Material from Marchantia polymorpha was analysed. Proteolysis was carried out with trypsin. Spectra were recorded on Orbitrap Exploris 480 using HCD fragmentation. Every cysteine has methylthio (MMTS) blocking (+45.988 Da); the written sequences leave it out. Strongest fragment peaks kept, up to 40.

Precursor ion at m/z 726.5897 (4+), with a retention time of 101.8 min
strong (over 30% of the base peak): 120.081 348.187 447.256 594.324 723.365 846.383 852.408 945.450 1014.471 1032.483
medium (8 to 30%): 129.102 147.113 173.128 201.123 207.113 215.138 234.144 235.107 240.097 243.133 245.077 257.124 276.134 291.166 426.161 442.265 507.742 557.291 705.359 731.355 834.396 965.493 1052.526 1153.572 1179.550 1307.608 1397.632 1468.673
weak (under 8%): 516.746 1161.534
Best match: KAELDSSDVSFQQADETSLEEFVGGSK
Certainty: confident, 99%
Other contenders: none
Mass error: -2.0 ppm
Intensity explained: 98%
Bonds covered: 21 of 26
Neutral mass: 2902.330 Da
Residues whose order the peaks leave open: K1-L4, D15-E16
Marked peaks: 147.113 [y1]; 234.144 [y2]; 291.166 [y3]; 348.187 [y4]; 447.256 [y5]; 594.324 [y6]; 723.365 [y7]; 852.408 [y8]; 965.493 [y9]; 1052.526 [y10]; 1153.572 [y11]; 1397.632 [y13]; 1468.673 [y14]; 442.265 [b4]; 557.291 [b5]; 731.355 [b7]; 846.383 [b8]; 945.450 [b9]; 1032.483 [b10]; 516.746 [b10^2+]; 1179.550 [b11]; 1307.608 [b12]; 129.102 [y1-18]; 705.359 [y7-18]; 834.396 [y8-18]; 1014.471 [b10-18]; 507.742 [b10-18^2+]; 1161.534 [b11-18]; 173.128 [int(SL-28)]; 201.123 [int(SL)]; 207.113 [int(SF-28)]; 215.138 [int(EL-28)]; 235.107 [int(SF)]; 243.133 [int(EL)]; 245.077 [int(DE)]; 257.124 [int(QQ)]; 276.134 [int(FQ)]; 120.081 [immonium F]